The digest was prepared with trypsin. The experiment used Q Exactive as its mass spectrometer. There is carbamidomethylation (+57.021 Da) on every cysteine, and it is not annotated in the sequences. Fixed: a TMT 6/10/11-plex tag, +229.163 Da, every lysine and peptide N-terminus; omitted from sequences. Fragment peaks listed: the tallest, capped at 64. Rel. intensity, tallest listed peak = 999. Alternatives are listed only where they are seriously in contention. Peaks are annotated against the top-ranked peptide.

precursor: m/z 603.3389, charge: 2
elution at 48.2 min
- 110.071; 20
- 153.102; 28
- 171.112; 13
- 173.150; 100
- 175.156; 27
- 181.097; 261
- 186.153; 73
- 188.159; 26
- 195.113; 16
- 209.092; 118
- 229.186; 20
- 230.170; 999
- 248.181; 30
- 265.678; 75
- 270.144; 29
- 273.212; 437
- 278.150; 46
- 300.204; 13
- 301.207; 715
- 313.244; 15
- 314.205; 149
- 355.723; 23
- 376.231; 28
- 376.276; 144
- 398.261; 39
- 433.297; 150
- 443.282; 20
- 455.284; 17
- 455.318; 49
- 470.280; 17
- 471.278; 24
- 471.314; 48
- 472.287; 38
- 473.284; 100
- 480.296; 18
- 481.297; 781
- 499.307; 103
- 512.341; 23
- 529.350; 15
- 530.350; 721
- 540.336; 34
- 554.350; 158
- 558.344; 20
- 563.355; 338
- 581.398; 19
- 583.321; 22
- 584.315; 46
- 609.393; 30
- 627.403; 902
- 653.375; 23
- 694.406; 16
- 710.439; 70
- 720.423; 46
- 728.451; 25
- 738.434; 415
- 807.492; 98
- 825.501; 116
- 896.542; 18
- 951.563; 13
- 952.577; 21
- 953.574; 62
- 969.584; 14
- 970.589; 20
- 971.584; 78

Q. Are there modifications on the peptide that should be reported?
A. Yes, report phosphorylation on T3.

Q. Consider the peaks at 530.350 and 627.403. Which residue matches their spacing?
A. The gap is 97.053, which matches proline (P), residue mass 97.053.

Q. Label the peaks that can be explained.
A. int. PP = 195.113; whole tag = 230.170; a1 = 273.212; b1 = 301.207; y4++ = 314.205; y5-H3PO4++ = 355.723; y1 = 376.276; b2 = 398.261; y2 = 433.297; b3-H3PO4 = 481.297; y3-H2O = 512.341; y3 = 530.350; precursor-H3PO4++ = 554.350; y4-H2O = 609.393; y4 = 627.403; y5-H3PO4 = 710.439; y6-H3PO4 = 807.492

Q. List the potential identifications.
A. APT(ph)PPGK
Confidence: confident

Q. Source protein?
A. Doublesex- and mab-3-related transcription factor C2 (DMRTC2, Q8IXT2), residues 143 to 149 (other genes whose proteins hold it: 2).

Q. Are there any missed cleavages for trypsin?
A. None.

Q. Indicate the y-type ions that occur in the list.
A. y1, y2, y3 and y4.